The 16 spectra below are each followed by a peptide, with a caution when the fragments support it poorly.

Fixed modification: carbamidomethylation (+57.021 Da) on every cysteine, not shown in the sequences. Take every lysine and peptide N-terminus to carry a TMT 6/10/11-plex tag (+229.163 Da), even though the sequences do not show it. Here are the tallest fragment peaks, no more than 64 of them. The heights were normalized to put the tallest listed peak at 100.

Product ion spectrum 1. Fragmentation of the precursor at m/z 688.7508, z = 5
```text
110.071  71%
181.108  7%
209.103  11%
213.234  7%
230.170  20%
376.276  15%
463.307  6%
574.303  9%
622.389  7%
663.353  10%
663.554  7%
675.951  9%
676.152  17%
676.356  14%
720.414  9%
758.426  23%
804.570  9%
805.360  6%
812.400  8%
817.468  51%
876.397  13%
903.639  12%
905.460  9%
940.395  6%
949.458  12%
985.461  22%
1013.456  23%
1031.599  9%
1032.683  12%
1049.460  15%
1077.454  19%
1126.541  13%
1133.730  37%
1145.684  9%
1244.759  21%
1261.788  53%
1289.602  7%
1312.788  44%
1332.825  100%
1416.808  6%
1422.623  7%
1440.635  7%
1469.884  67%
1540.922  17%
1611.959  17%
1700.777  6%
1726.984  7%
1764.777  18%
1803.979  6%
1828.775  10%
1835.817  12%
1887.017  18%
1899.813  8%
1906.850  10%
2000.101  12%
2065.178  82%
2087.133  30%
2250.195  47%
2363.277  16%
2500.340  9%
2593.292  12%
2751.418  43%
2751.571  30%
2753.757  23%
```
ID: SEM(+15.99)EM(+15.99)AHLYSLCDAAHAQTEVAKK (0.99)
Precursor error: -0.4 ppm | Matched intensity: 65%
Marked peaks:
ion	m/z
imm. H	110.071
int. AH-CO	181.108
int. AH	209.103
cleaved tag	230.170
y1	376.276
y7-H2O 2+	622.389
precursor-CH4SO 5+	675.951
precursor-CH4SO 5+ M+1	676.152
precursor-CH4SO 5+ M+2	676.356
y3	804.570
b5-CH4SO	805.360
b6-CH4SO	876.397
y4	903.639
b6	940.395
b7-CH4SO	1013.456
y5	1032.683
a7	1049.460
b7	1077.454
b8-CH4SO	1126.541
y6	1133.730
y7-NH3	1244.759
y7	1261.788
b9-CH4SO	1289.602
y8	1332.825
b10-H2O	1422.623
b10	1440.635
y9	1469.884
y10	1540.922
y11	1611.959
y12	1726.984
b13-CH4SO	1764.777
b13	1828.775
b14-CH4SO	1835.817
y13	1887.017
b14	1899.813
b15-CH4SO	1906.850
y14	2000.101
y15	2087.133
y16	2250.195
y17	2363.277
y18	2500.340

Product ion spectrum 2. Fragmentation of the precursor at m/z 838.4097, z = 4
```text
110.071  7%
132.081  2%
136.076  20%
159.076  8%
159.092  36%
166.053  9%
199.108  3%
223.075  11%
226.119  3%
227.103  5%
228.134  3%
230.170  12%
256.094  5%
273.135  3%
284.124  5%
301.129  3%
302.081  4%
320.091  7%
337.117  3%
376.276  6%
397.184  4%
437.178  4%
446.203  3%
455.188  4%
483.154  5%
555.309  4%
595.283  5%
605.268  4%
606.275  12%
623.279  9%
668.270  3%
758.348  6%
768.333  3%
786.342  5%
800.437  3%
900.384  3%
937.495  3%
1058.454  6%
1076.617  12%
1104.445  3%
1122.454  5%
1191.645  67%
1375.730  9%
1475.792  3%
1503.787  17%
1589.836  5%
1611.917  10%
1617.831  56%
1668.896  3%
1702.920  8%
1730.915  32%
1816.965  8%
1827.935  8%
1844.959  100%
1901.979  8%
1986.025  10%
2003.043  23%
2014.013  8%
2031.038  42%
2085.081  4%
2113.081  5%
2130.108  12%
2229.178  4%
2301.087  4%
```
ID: TCDIKDPSQNINWVVPEGGGGPAYNGM(+15.99) (0.99)
Precursor error: -0.5 ppm | Matched intensity: 84%
Marked peaks:
ion	m/z
imm. Y	136.076
y2-CH4SO	159.076
imm. W	159.092
y1	166.053
int. PE-CO	199.108
y2	223.075
int. GPA	226.119
int. PE	227.103
int. NI	228.134
cleaved tag	230.170
int. NW-CO	273.135
int. PEG	284.124
int. NW	301.129
y3-NH3	320.091
y3	337.117
int. PAYN	446.203
int. PEGGGG	455.188
y4-NH3	483.154
b3	606.275
y6	668.270
y12-CH4SO	1058.454
b5	1076.617
y12-H2O	1104.445
y12	1122.454
b6	1191.645
b8	1375.730
a9	1475.792
b9	1503.787
a10	1589.836
b10	1617.831
a11	1702.920
b11	1730.915
a12	1816.965
b12-NH3	1827.935
b12	1844.959
a13	2003.043
b13-NH3	2014.013
b13	2031.038
b14-NH3	2113.081
b14	2130.108
b15	2229.178

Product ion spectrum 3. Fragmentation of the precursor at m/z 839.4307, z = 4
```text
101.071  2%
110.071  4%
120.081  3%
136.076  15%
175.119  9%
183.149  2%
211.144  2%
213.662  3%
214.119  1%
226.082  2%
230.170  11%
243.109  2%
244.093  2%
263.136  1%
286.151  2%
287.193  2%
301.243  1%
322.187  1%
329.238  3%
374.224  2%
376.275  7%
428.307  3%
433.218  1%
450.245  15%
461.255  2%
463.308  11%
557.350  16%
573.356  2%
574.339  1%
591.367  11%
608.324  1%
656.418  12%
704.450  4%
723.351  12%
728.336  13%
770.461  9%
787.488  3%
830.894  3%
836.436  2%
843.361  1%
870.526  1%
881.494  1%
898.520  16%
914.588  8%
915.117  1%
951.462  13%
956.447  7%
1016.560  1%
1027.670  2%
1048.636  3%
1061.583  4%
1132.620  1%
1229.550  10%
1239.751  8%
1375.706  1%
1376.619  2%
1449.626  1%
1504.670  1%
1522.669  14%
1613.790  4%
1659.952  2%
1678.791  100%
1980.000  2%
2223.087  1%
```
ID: VVEVNQYANECAEENHPDLPLIQSK (0.99)
Precursor error: -0.9 ppm | Matched intensity: 39%
Marked peaks:
ion	m/z
imm. Q	101.071
imm. H	110.071
imm. Y	136.076
cleaved tag	230.170
a1	301.243
b1	329.238
y1	376.275
b2	428.307
y2	463.308
b3	557.350
y3-H2O	573.356
y3-NH3	574.339
y3	591.367
b4	656.418
y4	704.450
b5	770.461
a6	870.526
b6-NH3	881.494
b6	898.520
y6	914.588
y7	1027.670
b7	1061.583
b8	1132.620
y9	1239.751
b10	1375.706
y15	1980.000
y17	2223.087

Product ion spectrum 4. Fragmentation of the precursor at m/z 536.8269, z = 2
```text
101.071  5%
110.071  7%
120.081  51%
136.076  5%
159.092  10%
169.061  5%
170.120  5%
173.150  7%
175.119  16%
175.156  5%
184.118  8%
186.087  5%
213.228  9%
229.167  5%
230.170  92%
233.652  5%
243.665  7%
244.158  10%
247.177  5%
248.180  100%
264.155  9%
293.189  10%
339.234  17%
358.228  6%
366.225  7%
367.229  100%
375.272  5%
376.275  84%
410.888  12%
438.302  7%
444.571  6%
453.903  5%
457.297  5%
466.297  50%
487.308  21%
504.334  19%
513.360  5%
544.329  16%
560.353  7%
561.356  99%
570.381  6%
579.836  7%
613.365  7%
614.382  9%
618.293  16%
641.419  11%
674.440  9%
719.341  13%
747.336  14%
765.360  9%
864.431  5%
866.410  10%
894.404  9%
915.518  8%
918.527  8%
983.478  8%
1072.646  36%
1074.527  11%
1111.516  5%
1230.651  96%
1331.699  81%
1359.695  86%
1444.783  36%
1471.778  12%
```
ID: QVLAWAR (0.90)
Precursor error: +0.0 ppm | Matched intensity: 14%
Marked peaks:
ion	m/z
imm. Q	101.071
imm. W	159.092
y1	175.119
cleaved tag	230.170
b1	358.228
b2	457.297
b3	570.381
b4	641.419
precursor	1072.646

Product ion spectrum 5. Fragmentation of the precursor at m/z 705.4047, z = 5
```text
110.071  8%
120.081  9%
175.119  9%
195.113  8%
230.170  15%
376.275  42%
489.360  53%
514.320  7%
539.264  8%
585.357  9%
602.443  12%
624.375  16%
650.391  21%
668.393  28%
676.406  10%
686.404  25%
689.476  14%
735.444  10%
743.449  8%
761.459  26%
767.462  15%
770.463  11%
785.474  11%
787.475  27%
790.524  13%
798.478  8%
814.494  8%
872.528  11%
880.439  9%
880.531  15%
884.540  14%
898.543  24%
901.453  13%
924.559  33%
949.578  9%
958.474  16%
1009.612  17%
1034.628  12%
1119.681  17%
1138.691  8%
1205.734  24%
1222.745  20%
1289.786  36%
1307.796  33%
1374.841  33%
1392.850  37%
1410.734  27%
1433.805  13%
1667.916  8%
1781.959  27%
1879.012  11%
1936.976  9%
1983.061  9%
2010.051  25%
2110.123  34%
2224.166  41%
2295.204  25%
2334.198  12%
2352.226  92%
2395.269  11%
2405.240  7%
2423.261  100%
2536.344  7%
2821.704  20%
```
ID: LFLNEDDKPHNPMVNAGAIVVTSLIK (0.90)
Precursor error: -0.5 ppm | Matched intensity: 22%
Marked peaks:
ion	m/z
imm. H	110.071
imm. F	120.081
cleaved tag	230.170
y1	376.275
y2	489.360
y3	602.443
y4	689.476
y5	790.524
y14-NH3 2+	814.494
b8	1433.805
b10	1667.916
b11	1781.959
b12	1879.012
b13	2010.051
b17-NH3	2334.198
b18-NH3	2405.240

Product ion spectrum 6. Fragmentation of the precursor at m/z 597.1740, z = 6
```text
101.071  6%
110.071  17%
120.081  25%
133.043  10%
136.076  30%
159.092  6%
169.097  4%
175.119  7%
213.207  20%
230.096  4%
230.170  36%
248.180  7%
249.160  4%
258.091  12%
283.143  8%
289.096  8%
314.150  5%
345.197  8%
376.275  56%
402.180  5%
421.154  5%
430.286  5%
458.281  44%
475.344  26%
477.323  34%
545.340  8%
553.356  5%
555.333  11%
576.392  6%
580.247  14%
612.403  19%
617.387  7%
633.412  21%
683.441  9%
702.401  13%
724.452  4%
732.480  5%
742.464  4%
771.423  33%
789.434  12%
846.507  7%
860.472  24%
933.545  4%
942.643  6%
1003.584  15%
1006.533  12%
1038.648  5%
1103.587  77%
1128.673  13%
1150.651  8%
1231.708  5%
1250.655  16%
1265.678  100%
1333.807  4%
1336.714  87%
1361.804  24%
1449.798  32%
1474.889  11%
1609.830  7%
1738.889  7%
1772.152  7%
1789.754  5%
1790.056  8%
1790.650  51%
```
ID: SKEEAFDAICQLVAGKEPANVGVTK (0.90)
Precursor error: +0.2 ppm | Matched intensity: 41%
Marked peaks:
ion	m/z
imm. Q	101.071
imm. F	120.081
imm. C(cam)	133.043
cleaved tag	230.170
y1	376.275
int. ICQ	402.180
y2	477.323
y3	576.392
y4	633.412
y5	732.480
b5	1003.584
b6	1150.651
b7	1265.678
b8	1336.714
b9	1449.798
b10	1609.830

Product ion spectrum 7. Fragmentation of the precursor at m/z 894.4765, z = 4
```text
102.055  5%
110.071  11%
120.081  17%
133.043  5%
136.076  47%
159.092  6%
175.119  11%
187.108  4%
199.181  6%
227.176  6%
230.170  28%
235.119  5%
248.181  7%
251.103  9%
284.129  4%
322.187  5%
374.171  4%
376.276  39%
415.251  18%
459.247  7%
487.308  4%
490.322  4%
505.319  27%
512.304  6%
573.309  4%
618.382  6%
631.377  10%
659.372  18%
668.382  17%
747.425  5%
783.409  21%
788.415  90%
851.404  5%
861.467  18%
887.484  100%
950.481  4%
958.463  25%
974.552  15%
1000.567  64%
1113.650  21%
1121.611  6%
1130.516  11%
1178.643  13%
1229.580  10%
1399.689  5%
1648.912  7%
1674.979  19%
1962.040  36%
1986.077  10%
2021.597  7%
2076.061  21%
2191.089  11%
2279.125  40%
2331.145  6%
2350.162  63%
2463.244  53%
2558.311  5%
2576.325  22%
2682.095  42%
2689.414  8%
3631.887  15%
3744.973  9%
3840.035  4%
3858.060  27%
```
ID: GQPFEVLIIASDDGFKAVVGDAQYHHFR (0.99)
Precursor error: -0.2 ppm | Matched intensity: 49%
Marked peaks:
ion	m/z
imm. E	102.055
imm. H	110.071
imm. F	120.081
imm. Y	136.076
y1	175.119
int. LI-CO	199.181
int. LI	227.176
cleaved tag	230.170
y2	322.187
int. PFE	374.171
b2	415.251
y3	459.247
b3	512.304
a4	631.377
b4	659.372
b5	788.415
b6	887.484
y7	958.463
b7	1000.567
b8	1113.650
y9	1130.516
y10	1229.580
y12	1399.689
y16	2076.061
y17	2191.089
y19-H2O	2331.145
y21-NH3	2558.311

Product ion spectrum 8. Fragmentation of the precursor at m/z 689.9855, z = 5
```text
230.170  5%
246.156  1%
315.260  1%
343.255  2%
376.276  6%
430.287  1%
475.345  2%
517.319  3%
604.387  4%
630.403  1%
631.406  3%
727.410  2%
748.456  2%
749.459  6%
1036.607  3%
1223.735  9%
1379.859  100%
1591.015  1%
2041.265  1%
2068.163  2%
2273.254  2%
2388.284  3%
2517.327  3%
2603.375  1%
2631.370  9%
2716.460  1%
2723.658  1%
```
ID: VALSNMNVIDRKPYPDDENLVEVK (0.60)
Marked peaks:
ion	m/z
cleaved tag	230.170
y1	376.276
y2	475.345
y3	604.387
y16	2388.284

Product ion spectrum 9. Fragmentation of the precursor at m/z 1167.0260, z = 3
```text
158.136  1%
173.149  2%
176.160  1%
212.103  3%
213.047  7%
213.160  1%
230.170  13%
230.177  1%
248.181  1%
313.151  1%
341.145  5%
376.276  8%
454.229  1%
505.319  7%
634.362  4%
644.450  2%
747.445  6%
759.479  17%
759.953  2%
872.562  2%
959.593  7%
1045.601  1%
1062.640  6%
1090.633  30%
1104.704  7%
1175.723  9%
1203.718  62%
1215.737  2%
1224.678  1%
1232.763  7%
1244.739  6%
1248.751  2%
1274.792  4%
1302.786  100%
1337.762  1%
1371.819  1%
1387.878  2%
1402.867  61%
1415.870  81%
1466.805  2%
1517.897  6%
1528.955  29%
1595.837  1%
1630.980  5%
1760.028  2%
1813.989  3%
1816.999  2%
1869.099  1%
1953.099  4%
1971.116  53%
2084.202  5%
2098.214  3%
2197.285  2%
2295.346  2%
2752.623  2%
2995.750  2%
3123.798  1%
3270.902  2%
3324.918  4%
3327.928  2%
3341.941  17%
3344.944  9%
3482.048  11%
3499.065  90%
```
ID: GKDLSMIVLLPNEIDGLQKLEEK (0.99)
Precursor error: +0.2 ppm | Matched intensity: 88%
Marked peaks:
ion	m/z
int. PN	212.103
int. IV	213.160
cleaved tag	230.170
int. PNE	341.145
y1	376.276
int. LPNE	454.229
y2	505.319
y3	634.362
b2	644.450
y4	747.445
b3	759.479
b4	872.562
b5	959.593
a6	1062.640
b6	1090.633
y5	1104.704
a7	1175.723
b7	1203.718
y6-NH3	1215.737
y6	1232.763
a8	1274.792
b8	1302.786
a9	1387.878
y8	1402.867
b9	1415.870
y9	1517.897
b10	1528.955
y10	1630.980
y11	1760.028
b13	1869.099
y13-H2O	1953.099
y13	1971.116
y14	2084.202
y15	2197.285
b19	2752.623
b22	3123.798
precursor	3499.065

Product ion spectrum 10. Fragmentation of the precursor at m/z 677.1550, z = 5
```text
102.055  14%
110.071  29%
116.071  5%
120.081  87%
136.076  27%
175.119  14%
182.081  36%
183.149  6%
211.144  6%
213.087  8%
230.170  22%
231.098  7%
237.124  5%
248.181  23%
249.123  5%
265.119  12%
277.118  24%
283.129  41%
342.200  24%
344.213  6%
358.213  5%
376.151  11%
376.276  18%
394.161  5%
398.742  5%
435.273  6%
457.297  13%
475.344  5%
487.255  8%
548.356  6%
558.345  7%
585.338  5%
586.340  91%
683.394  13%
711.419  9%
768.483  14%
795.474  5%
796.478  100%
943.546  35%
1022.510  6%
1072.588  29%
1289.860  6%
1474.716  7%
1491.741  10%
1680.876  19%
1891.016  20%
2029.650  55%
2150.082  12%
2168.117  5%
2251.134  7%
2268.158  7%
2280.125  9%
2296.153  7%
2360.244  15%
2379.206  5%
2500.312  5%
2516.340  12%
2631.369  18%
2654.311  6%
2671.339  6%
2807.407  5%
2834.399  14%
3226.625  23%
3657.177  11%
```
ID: SFGTEDRPTDRPIPPRDEVFEYIIFR (0.90)
Precursor error: +0.9 ppm | Matched intensity: 32%
Marked peaks:
ion	m/z
imm. E	102.055
imm. F	120.081
imm. Y	136.076
y1	175.119
cleaved tag	230.170
y3	435.273
y4	548.356
y5	711.419
b7	1022.510
b11-NH3	1474.716
b11	1491.741
y13	1680.876
y15	1891.016
b17-NH3	2150.082
a18	2268.158
b18	2296.153
y19	2360.244
y20	2516.340
y21	2631.369
b21-NH3	2654.311
b21	2671.339
b22	2834.399

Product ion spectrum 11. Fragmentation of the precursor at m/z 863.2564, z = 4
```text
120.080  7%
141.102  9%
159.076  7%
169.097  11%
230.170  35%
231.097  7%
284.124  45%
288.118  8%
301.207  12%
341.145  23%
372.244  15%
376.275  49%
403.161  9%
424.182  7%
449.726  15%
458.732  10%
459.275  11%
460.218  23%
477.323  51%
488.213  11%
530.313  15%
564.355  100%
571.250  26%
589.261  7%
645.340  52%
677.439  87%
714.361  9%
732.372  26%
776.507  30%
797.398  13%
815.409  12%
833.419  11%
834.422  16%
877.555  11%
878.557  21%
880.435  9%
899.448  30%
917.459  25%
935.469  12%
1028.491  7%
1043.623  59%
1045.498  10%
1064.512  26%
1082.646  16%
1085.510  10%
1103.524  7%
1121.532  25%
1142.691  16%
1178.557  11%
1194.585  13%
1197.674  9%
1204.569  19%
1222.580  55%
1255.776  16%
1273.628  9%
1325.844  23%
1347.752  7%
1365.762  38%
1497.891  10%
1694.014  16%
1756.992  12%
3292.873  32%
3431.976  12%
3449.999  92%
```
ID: AAQKADVLTTGAGNPVGDKLNVITVGPR (0.90)
Precursor error: -0.3 ppm | Matched intensity: 21%
Marked peaks:
ion	m/z
cleaved tag	230.170
b1	301.207
b2	372.244
b6	1043.623
b7	1142.691
b8	1255.776
y10	1325.844
y12	1497.891
y14	1694.014
b14	1756.992
precursor	3449.999

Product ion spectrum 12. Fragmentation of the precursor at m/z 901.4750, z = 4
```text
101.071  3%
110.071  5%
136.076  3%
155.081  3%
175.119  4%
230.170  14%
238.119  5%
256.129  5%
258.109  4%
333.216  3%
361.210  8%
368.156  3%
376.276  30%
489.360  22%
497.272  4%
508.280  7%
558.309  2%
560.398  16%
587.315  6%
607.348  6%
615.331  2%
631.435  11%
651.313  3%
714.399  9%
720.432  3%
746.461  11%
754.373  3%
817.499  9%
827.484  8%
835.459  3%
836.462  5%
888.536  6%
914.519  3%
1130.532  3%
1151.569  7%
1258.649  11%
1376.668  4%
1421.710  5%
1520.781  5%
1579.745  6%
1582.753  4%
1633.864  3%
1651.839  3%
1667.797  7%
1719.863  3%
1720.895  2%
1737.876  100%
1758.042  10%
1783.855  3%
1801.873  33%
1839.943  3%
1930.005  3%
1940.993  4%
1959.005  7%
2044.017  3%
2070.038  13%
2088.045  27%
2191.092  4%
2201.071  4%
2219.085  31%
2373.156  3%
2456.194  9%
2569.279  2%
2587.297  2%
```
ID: QAEGVLSSQEYVLSHTEMPGTLQAADAAIK (0.99)
Precursor error: +0.1 ppm | Matched intensity: 58%
Marked peaks:
ion	m/z
imm. Q	101.071
imm. H	110.071
imm. Y	136.076
int. PG	155.081
cleaved tag	230.170
int. PGT-H2O	238.119
int. PGT	256.129
int. QE	258.109
int. HTE	368.156
y1	376.276
y2	489.360
int. PGTLQ	497.272
b3	558.309
y3	560.398
y10-NH3 2+	607.348
b4	615.331
y4	631.435
b5	714.399
y5	746.461
y6	817.499
b6	827.484
y7	888.536
b7	914.519
b10	1258.649
b11	1421.710
b12	1520.781
b13	1633.864
b14	1720.895
b15-H2O	1839.943
b16-H2O	1940.993
b16	1959.005
b17-H2O	2070.038
b17	2088.045
a18	2191.092
b18-H2O	2201.071
b18	2219.085
b20	2373.156
b21-H2O	2456.194
b22-H2O	2569.279
b22	2587.297

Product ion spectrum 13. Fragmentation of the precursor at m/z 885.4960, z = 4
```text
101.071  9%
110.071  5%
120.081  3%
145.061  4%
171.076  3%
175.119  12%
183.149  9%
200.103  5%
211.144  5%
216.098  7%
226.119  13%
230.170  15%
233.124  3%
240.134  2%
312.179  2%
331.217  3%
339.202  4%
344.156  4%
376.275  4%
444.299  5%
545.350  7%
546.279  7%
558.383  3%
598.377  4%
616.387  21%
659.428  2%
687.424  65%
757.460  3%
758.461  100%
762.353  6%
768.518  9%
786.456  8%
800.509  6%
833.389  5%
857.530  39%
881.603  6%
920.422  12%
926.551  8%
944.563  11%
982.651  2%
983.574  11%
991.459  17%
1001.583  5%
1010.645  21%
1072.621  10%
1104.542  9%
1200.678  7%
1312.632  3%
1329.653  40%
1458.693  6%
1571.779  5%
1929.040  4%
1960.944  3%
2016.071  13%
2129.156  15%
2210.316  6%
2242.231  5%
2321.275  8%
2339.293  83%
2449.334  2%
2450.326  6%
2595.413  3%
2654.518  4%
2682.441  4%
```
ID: TLTAAAVSGAQPILSKLEPQIASASEYAHR (0.99)
Precursor error: -0.3 ppm | Matched intensity: 92%
Marked peaks:
ion	m/z
imm. Q	101.071
imm. H	110.071
int. SG	145.061
y1	175.119
int. PI-CO	183.149
int. AQ	200.103
int. PI	211.144
int. SGA	216.098
int. QP	226.119
cleaved tag	230.170
y2	312.179
b1	331.217
int. QPI	339.202
int. SGAQ	344.156
b2	444.299
b3	545.350
y4	546.279
int. LSK	558.383
b4-H2O	598.377
b4	616.387
a5	659.428
b5	687.424
b6	758.461
y6	762.353
int. PILSK	768.518
y7	833.389
b7	857.530
int. PILSKL	881.603
y8	920.422
b8-H2O	926.551
b8	944.563
b9-H2O	983.574
y9	991.459
b9	1001.583
b10	1072.621
y10	1104.542
b11	1200.678
y12-NH3	1312.632
y12	1329.653
y13	1458.693
y14	1571.779
y15	1929.040
y16	2016.071
y17	2129.156
b18	2210.316
y18	2242.231
y19-H2O	2321.275
y19	2339.293
y20-H2O	2449.334
y20-NH3	2450.326
y22	2595.413
y23	2682.441

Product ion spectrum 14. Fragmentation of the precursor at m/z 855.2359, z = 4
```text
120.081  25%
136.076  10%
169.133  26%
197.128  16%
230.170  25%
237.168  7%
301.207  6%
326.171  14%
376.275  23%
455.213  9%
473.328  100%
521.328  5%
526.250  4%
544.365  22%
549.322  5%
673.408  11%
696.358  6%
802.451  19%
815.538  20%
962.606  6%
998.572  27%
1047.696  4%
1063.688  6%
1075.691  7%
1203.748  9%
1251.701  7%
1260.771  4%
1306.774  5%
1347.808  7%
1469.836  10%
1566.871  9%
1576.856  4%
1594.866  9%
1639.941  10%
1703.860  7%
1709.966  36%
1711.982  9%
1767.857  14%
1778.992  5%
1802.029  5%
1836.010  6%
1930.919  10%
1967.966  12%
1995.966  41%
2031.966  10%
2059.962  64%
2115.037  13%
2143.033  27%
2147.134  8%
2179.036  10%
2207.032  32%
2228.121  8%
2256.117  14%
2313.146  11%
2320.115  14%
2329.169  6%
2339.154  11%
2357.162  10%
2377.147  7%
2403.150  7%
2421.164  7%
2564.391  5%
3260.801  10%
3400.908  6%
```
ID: IKDFLQGSSCIAGIYNETTKQK (0.99)
Precursor error: -0.1 ppm | Matched intensity: 23%
Marked peaks:
ion	m/z
imm. F	120.081
imm. Y	136.076
cleaved tag	230.170
y1	376.275
b3	815.538
b4	962.606
a5	1047.696
y5	1063.688
b5	1075.691
b6	1203.748
b7	1260.771
y7	1306.774
b8	1347.808
y8	1469.836
a10	1566.871
b10-H2O	1576.856
b10	1594.866
y10	1639.941
b12	1778.992
b13	1836.010

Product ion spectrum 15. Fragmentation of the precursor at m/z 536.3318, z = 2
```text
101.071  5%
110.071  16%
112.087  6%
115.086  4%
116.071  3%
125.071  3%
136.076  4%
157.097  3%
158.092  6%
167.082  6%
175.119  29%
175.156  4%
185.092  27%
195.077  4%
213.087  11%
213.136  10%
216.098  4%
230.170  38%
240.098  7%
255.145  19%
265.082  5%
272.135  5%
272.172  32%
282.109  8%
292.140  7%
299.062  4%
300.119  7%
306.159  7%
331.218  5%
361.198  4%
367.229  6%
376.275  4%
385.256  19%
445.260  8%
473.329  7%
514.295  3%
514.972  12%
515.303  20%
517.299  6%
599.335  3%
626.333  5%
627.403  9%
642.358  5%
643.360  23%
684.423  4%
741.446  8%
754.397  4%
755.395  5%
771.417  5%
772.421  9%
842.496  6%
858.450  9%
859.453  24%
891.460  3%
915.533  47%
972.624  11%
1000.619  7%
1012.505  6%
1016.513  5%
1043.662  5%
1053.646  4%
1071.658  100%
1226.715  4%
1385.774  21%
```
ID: TGGPGPK (0.90)
Precursor error: +0.1 ppm | Matched intensity: 26%
Marked peaks:
ion	m/z
cleaved tag	230.170
b1	331.218
y1	376.275
b3	445.260
y2	473.329
b5	599.335
y4	627.403
y5	684.423
y6	741.446
precursor	1071.658

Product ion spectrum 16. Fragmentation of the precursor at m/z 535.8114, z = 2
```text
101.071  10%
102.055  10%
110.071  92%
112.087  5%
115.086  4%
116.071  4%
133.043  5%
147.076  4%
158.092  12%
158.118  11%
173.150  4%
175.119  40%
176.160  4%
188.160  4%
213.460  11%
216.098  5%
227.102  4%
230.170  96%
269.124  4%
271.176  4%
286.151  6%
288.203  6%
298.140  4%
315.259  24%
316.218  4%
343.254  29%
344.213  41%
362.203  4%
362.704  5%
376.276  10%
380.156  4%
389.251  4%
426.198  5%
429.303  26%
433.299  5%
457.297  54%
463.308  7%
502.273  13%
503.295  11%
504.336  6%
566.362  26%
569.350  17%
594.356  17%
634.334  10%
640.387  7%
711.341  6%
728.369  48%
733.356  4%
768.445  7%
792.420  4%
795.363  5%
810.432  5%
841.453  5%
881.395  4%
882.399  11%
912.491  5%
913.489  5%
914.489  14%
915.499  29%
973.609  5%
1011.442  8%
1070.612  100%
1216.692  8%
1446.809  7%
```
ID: LPEAQQR (0.90)
Precursor error: -0.0 ppm | Matched intensity: 46%
Marked peaks:
ion	m/z
imm. Q	101.071
imm. E	102.055
imm. R-NH3	112.087
y1-NH3	158.092
y1	175.119
cleaved tag	230.170
y2-NH3	286.151
int. PEA	298.140
a1	315.259
b1	343.254
int. PEAQ	426.198
y4	502.273
b3	569.350
b4	640.387
y6-NH3	711.341
y6	728.369
b5	768.445
precursor	1070.612

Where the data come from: Taxon: Homo sapiens. Enzyme: trypsin. For these measurements the instrument was Q Exactive HF-X. Where isotope peaks gave a fragment's charge, it was converted to its singly charged m/z.